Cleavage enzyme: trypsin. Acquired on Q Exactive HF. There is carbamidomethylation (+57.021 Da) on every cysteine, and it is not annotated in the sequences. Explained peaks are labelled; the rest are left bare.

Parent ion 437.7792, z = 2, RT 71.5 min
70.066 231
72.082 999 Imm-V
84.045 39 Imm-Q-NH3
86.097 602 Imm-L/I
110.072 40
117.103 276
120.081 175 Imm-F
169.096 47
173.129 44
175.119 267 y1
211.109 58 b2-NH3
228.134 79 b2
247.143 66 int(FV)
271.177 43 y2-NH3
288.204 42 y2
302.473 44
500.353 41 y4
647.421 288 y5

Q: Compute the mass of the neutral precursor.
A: 873.544 Da, obtained as 2 × (m/z − 1.00728).

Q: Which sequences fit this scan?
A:
- VQFVILR 95%

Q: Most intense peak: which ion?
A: m/z 72.082 is identified as Imm-V, representing the immonium ion of valine.

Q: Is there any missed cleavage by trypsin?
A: None were missed.